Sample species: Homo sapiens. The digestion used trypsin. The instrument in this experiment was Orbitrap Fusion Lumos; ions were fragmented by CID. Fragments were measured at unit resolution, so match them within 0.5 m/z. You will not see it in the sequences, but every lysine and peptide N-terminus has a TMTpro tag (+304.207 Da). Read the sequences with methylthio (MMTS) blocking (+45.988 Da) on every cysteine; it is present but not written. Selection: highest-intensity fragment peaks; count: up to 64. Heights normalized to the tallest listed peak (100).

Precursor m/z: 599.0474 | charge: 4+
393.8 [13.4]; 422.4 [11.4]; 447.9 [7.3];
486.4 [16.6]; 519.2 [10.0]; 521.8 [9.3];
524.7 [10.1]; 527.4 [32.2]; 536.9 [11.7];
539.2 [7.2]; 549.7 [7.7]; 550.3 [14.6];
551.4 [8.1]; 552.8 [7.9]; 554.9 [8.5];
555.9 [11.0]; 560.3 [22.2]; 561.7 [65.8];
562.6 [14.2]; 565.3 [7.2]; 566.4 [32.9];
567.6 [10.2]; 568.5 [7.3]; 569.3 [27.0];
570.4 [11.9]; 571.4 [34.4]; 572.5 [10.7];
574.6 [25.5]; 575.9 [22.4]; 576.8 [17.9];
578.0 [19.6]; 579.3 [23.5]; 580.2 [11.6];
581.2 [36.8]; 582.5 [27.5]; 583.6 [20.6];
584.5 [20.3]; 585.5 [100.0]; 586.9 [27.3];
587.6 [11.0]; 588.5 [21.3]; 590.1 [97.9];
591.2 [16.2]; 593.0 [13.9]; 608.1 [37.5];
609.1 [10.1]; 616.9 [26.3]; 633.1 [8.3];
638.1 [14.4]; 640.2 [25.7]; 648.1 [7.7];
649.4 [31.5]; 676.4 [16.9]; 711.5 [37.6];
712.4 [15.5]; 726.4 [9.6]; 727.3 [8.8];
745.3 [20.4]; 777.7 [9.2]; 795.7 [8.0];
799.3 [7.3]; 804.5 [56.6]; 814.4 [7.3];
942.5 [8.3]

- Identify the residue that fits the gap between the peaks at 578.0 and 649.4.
  The spacing comes out at 71.4. That corresponds to alanine (A), residue mass 71.0.

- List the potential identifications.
  SVSAHGQAGSHQQSHQESAR - 99%

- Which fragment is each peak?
  393.8 is b5++, 521.8 is b8++, 527.4 is b13+++, 578.0 is b3+, 590.1 is y5+, 591.2 is y5+ 13C, 648.1 is y11++, 649.4 is b4+, 676.4 is y12++, 711.5 is y13++, 726.4 is b12++, 804.5 is y15++, 814.4 is y7+

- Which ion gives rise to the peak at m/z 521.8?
  mz=521.8; ion=b8++; description=the first 8 residues (SVSAHGQA), charge 2+

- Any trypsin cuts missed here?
  None were missed.

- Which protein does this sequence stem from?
  Filaggrin (FLG, P20930), residues 2706 to 2725.